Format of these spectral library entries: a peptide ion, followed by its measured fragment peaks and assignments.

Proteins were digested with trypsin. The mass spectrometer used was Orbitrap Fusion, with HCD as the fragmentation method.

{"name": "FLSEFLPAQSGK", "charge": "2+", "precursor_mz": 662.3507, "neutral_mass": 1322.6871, "mz_values": [120.081, 126.091, 129.102, 130.086, 136.076, 143.118, 147.113, 157.133, 159.092, 169.133, 173.128, 173.466, 175.119, 183.113, 183.149, 185.092, 185.128, 185.164, 187.107, 187.144, 189.114, 190.117, 197.128, 199.180, 201.123, 204.134, 213.087, 215.139, 217.082, 218.113, 226.119, 227.175, 228.134, 229.118, 233.165, 235.108, 237.123, 240.134, 242.150, 244.166, 249.160, 257.161, 258.145, 259.092, 261.159, 263.162, 265.118, 275.171, 279.134, 288.203, 295.129, 297.156, 326.171, 339.203, 364.150, 550.298, 587.314, 700.398, 702.414, 847.464, 872.518, 943.555, 1014.589, 1063.540], "intensity_values": [100, 18, 64, 23, 85, 13, 38, 23, 19, 10, 24, 9, 35, 11, 11, 11, 18, 16, 22, 16, 14, 95, 14, 28, 31, 17, 10, 24, 11, 14, 11, 12, 11, 11, 60, 8, 9, 12, 15, 11, 12, 12, 21, 11, 29, 9, 10, 13, 41, 25, 10, 10, 8, 13, 15, 10, 64, 15, 9, 11, 22, 15, 13, 25], "label": ["Imm-F", "", "y1-H2O", "y1-NH3", "", "", "y1", "", "", "", "", "", "", "", "", "", "", "", "y2-NH3", "", "", "", "", "", "", "y2", "", "", "", "", "", "", "", "", "a2", "", "", "", "", "", "", "", "", "", "b2", "", "", "", "", "", "", "int. PAQ", "", "", "int. SEF", "", "y6", "y7", "", "y8", "", "", "", "y10"]}
Match confidence: very high

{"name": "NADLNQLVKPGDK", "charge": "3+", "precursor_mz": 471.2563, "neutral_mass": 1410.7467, "mz_values": [127.087, 129.102, 130.086, 136.076, 141.066, 143.118, 147.113, 158.092, 162.106, 169.061, 173.460, 175.090, 175.119, 183.112, 186.087, 199.180, 200.139, 201.087, 201.123, 203.085, 226.082, 228.134, 229.118, 242.077, 243.108, 249.159, 262.140, 267.061, 270.108, 272.658, 306.159, 310.139, 312.179, 319.161, 356.192, 398.203, 416.213, 419.223, 420.226, 433.757, 434.250, 459.905, 461.242, 482.265, 499.784, 501.790, 526.297, 534.269, 544.308, 548.320, 556.325, 613.838, 615.846, 643.375, 663.311, 719.356, 734.348, 737.357, 738.361, 740.367, 756.459, 867.490, 884.517, 998.558], "intensity_values": [50, 41, 13, 18, 22, 12, 20, 47, 8, 9, 11, 43, 11, 6, 19, 8, 5, 7, 30, 17, 6, 7, 10, 8, 19, 6, 6, 12, 9, 5, 37, 10, 8, 9, 13, 16, 100, 9, 11, 6, 10, 6, 9, 7, 14, 6, 6, 9, 31, 5, 15, 9, 6, 33, 9, 6, 26, 8, 12, 20, 26, 8, 9, 6], "label": ["", "y1-H2O", "y1-NH3", "", "", "", "y1", "a2", "", "b2-NH3", "", "", "", "", "b2", "", "int. LN-CO", "", "int. DL-CO", "", "", "int. LN", "int. DL", "", "int. NQ", "", "y2", "", "int. PGD", "y5(2+)", "", "", "", "y3", "int. LNQ", "y4-H2O", "y4", "", "", "y8-H2O(2+)", "y8-NH3(2+)", "", "", "", "y9(2+)", "", "y5-H2O", "", "y5", "", "y10(2+)", "y11(2+)", "", "y6", "", "", "", "", "", "", "y7", "y8-NH3", "y8", "y9"]}
Match confidence: very high

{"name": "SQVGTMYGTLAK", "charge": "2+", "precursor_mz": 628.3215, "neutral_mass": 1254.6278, "mz_values": [120.081, 129.102, 130.086, 136.076, 147.113, 157.097, 164.034, 173.463, 175.119, 181.060, 183.113, 185.092, 185.165, 188.102, 198.087, 199.071, 199.180, 200.139, 209.139, 213.160, 216.098, 218.150, 219.108, 228.134, 237.134, 246.108, 270.145, 298.140, 315.166, 329.145, 331.234, 355.160, 393.224, 420.715, 432.282, 489.303, 521.778, 523.786, 539.355, 626.319, 652.366, 674.398, 692.304, 706.319, 738.402, 739.404, 741.412, 743.420, 777.359, 783.406, 786.417, 803.440, 884.454, 887.461, 904.488, 923.467, 926.469, 941.474, 944.483, 1005.536, 1022.533, 1025.536, 1040.542, 1043.552], "intensity_values": [3, 10, 3, 5, 6, 2, 4, 13, 4, 20, 2, 3, 3, 5, 3, 7, 2, 3, 5, 2, 100, 4, 5, 5, 5, 3, 3, 2, 11, 2, 4, 2, 3, 5, 2, 8, 2, 3, 9, 3, 10, 23, 3, 3, 3, 3, 5, 4, 2, 9, 2, 6, 6, 4, 5, 5, 2, 40, 18, 2, 5, 3, 31, 14], "label": ["", "y1-H2O", "y1-NH3", "Imm-Y", "y1", "int. VG", "", "", "", "", "", "", "", "a2", "b2-H2O", "b2-NH3", "", "y2-H2O", "", "", "b2", "y2", "", "int. QV", "", "", "", "b3-NH3", "b3", "", "y3", "b4-NH3", "", "", "y4", "y5", "", "", "", "", "y6", "", "", "", "", "", "", "", "", "y7", "", "", "y8", "", "", "y9-H2O", "", "y9", "", "", "y10-H2O", "", "y10", ""]}
Match confidence: very high

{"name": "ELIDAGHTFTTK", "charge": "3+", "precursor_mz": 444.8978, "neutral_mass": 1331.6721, "mz_values": [120.081, 129.066, 129.102, 130.086, 136.076, 141.066, 143.118, 147.113, 149.045, 157.133, 159.076, 159.113, 169.133, 171.113, 173.128, 175.119, 183.113, 185.165, 187.071, 187.107, 187.144, 197.128, 199.180, 201.123, 207.113, 213.160, 215.139, 216.123, 225.123, 229.118, 230.102, 243.134, 248.160, 260.197, 262.140, 272.172, 276.101, 283.144, 341.018, 359.028, 361.026, 367.695, 396.206, 416.227, 429.088, 431.724, 458.261, 489.238, 491.244, 496.276, 545.780, 564.277, 571.344, 597.324, 670.413, 673.398, 677.360, 677.414, 679.419, 702.402, 721.387, 771.460, 776.428, 791.403], "intensity_values": [37, 8, 43, 26, 46, 10, 31, 41, 21, 9, 16, 22, 8, 10, 33, 20, 9, 81, 10, 9, 29, 51, 22, 22, 13, 28, 48, 13, 9, 16, 8, 9, 14, 10, 9, 24, 14, 8, 54, 100, 16, 13, 20, 8, 14, 19, 35, 40, 14, 8, 8, 16, 10, 18, 13, 41, 46, 12, 10, 11, 17, 11, 8, 10], "label": ["Imm-F", "", "y1-H2O", "y1-NH3", "", "", "", "y1", "", "", "", "", "", "", "", "", "", "", "", "", "", "", "", "", "", "", "a2", "", "b2-H2O", "", "", "b2", "y2", "", "", "", "", "", "", "", "", "y6(2+)", "y7(2+)", "", "", "y8(2+)", "", "y9(2+)", "", "y4", "y10(2+)", "", "", "y5", "", "", "", "", "", "", "", "", "", "y7"]}
Match confidence: very high

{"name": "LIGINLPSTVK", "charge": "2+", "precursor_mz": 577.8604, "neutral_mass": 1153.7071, "mz_values": [110.071, 120.081, 126.091, 128.107, 129.066, 129.102, 130.086, 136.076, 143.118, 147.112, 157.133, 159.091, 169.133, 171.113, 173.128, 173.458, 173.468, 175.119, 183.149, 185.128, 185.164, 187.144, 197.128, 199.180, 200.139, 201.123, 215.139, 216.098, 221.128, 227.175, 228.134, 232.193, 233.164, 242.150, 263.139, 284.197, 285.156, 321.177, 325.187, 353.182, 369.285, 505.254, 531.313, 545.199, 559.307, 644.397, 648.331, 649.313, 649.813, 658.282, 672.392, 675.360, 754.313, 758.438, 761.416, 762.449, 786.341, 832.453, 841.346, 858.491, 871.519, 928.544, 932.557, 1045.435], "intensity_values": [11, 47, 8, 7, 7, 19, 8, 35, 12, 16, 23, 8, 10, 10, 14, 10, 8, 19, 8, 15, 8, 11, 9, 100, 17, 17, 11, 8, 12, 30, 8, 10, 10, 8, 7, 23, 7, 8, 9, 7, 7, 14, 37, 19, 11, 8, 13, 14, 17, 13, 7, 9, 7, 24, 14, 7, 15, 11, 11, 19, 6, 80, 28, 8], "label": ["", "", "", "", "", "y1-H2O", "y1-NH3", "", "", "y1", "", "", "", "", "", "", "", "", "", "", "", "", "", "a2", "", "", "", "", "", "b2", "", "", "", "", "", "b3", "int. GIN", "", "int. NLP", "", "", "", "y5", "", "", "y6", "", "", "", "", "", "", "", "y7", "", "", "", "", "", "", "y8", "y9", "", ""]}
Match confidence: very high